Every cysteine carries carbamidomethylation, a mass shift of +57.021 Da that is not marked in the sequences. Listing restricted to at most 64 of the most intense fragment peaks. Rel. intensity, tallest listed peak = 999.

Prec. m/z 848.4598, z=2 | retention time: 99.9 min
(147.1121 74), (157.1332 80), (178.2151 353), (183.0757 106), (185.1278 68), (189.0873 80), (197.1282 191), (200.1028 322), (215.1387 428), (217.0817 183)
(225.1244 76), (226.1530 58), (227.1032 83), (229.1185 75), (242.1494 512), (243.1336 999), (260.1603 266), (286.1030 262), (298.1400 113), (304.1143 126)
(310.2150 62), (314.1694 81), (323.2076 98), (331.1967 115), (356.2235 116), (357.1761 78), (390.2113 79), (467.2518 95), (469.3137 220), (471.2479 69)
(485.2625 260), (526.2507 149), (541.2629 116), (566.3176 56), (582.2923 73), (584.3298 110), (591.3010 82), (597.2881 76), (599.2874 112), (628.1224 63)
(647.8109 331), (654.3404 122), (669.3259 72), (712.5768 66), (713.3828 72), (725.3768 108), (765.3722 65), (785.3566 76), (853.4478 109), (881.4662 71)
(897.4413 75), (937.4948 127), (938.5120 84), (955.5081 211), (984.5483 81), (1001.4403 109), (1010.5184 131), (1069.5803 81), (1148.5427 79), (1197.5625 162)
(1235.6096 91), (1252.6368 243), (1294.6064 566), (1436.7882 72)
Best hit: EIIEVQKDPEALAQL, 99%
Molecular formula: C75H126N18O26; Precursor error: -2.4 ppm; Matched intensity: 44%; Backbone bonds with an ion: 10 of 14; Protein: DCC-interacting protein 13-beta (APPL2, Q8NEU8); Residues: 614-628; Taxon: Homo sapiens; Precursor neutral mass: 1694.905 Da; Order not fixed by the main ion series: E1-I2, K7-D8, P9-E10, Q14-L15
Peak identities:
m/z 215.14: a2
m/z 225.12: b2-H2O
m/z 242.15: y2-H2O
m/z 243.13: b2
m/z 260.16: y2
m/z 298.14: internal PEA
m/z 314.17: y3-NH3
m/z 331.20: y3
m/z 356.22: b3
m/z 357.18: internal EVQ
m/z 467.25: b4-H2O
m/z 485.26: b4
m/z 566.32: b5-H2O
m/z 582.29: b10-H2O 2+
m/z 584.33: b5
m/z 591.30: b10 2+
m/z 937.49: b8-H2O
m/z 955.51: b8
m/z 984.55: y9
m/z 1235.61: b11-NH3
m/z 1252.64: b11
m/z 1436.79: b13

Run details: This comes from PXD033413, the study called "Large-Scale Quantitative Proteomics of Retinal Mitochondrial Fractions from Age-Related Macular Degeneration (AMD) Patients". The specimen is from Homo sapiens. Sample conditions: material: retinal pigment epithelium, organelle-enriched fraction; clinical group: no AMD (Minnesota Grading System stage 1). Proteins were proteolysed with trypsin. Tandem mass spectra were obtained on Orbitrap Fusion Lumos.